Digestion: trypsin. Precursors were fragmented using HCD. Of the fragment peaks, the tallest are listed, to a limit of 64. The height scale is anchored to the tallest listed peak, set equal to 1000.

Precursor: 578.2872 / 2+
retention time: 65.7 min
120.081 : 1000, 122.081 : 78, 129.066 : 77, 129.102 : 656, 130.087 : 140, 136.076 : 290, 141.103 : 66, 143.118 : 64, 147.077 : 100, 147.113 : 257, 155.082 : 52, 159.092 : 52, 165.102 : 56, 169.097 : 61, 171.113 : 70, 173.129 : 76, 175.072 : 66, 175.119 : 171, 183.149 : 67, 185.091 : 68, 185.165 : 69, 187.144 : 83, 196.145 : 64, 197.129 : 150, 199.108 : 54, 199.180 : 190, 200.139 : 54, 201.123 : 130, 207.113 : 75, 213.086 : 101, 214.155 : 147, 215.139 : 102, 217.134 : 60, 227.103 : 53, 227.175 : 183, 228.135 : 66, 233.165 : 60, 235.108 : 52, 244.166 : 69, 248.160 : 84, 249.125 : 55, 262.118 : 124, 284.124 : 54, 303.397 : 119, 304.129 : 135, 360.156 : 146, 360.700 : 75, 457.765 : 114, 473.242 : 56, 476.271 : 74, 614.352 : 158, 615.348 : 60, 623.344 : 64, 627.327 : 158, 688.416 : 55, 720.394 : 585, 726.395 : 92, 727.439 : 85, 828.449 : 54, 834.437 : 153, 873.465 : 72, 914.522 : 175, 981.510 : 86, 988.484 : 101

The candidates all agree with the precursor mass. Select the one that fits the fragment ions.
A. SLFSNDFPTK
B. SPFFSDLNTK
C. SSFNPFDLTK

Choice C, SSFNPFDLTK. b and y ion matches: 3 for A, 3 for B and 9 for C.

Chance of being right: 99%
Peaks accounted for:
m/z 120.081: imm F
m/z 129.102: y1-18
m/z 130.087: y1-17
m/z 147.077: a2
m/z 147.113: y1
m/z 175.072: b2
m/z 248.160: y2
m/z 304.129: b3-18
m/z 360.156: internal PFD
m/z 360.700: y6^2+
m/z 473.242: internal PFDL
m/z 476.271: y4
m/z 623.344: y5
m/z 720.394: y6
m/z 834.437: y7
m/z 981.510: y8